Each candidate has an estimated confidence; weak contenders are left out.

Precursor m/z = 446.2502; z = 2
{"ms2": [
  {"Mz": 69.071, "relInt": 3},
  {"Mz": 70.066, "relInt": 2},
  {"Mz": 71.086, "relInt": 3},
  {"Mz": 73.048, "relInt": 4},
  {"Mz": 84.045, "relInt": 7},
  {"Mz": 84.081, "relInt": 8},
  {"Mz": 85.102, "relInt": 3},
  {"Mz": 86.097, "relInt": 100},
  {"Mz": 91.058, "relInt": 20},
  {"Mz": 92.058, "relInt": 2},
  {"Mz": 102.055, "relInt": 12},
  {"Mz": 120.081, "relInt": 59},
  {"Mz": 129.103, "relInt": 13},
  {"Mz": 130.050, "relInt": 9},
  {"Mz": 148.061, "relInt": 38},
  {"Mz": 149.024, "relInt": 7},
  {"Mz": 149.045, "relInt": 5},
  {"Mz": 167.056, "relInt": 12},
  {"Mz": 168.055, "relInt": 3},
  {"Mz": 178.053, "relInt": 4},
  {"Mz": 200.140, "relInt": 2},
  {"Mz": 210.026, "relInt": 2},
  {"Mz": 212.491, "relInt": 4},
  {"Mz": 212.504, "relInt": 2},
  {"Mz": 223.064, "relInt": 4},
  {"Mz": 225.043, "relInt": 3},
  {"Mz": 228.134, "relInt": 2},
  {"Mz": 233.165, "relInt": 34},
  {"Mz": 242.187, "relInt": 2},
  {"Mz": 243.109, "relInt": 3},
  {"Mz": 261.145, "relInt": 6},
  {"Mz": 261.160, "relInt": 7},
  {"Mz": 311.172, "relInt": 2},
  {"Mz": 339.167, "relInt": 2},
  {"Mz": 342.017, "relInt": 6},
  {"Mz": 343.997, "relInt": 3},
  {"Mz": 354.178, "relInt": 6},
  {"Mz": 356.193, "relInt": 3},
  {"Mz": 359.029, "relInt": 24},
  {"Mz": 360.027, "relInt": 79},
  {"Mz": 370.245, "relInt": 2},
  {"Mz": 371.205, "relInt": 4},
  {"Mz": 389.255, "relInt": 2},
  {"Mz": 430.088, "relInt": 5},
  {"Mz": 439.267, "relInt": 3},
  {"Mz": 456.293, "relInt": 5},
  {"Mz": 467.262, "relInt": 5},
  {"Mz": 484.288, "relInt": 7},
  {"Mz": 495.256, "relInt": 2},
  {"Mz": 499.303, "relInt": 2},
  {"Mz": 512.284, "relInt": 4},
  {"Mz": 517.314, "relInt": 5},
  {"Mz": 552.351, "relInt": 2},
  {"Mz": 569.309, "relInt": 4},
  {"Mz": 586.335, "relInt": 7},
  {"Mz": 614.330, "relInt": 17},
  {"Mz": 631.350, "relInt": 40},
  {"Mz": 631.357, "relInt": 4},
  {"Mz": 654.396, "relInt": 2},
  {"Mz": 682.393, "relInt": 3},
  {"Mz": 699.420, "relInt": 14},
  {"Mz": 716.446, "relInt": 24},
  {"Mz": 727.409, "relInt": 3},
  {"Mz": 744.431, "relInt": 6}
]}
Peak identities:
- 84.045: E-H2O immonium
- 84.081: K-NH3 immonium
- 86.097: L/I immonium
- 102.055: E immonium
- 120.081: F immonium
- 130.050: y1-H2O
- 148.061: y1
- 200.140: internal-NI-CO
- 228.134: internal-NI
- 233.165: a2
- 242.187: internal-LK
- 243.109: internal-QN
- 261.145: y2
- 261.160: b2
- 356.193: internal-QNI
- 370.245: internal-LKQ
- 371.205: internal-KQN
- 389.255: b3
- 484.288: internal-LKQN
- 499.303: b4-H2O
- 517.314: b4
- 614.330: b5-NH3
- 631.357: b5
- 727.409: b6-NH3
Rank 1: FLKQNIE
Conf.: almost certain
Could also be: none found
Precursor mass error: -0.4 ppm | Explained intensity: 50% | Bonds covered: 5 of 6 | Protein match: Glutamyl endopeptidase (sspA, P0C1U8) | Organism: Staphylococcus aureus | Specificity: one end was not made by the enzyme | Order not shown by the fragments: F1-L2

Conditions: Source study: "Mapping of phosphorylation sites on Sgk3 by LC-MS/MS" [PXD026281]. Organism of origin: Homo sapiens. Sample details: strain: Sf9 insect cells (expression host); material: purified recombinant Sgk3 protein; extract: GluC digest. Proteins were digested with Glu-C. The instrument used was Q Exactive. These are deconvoluted peaks, so an ion of higher charge, the precursor included, can appear at its 1+ m/z.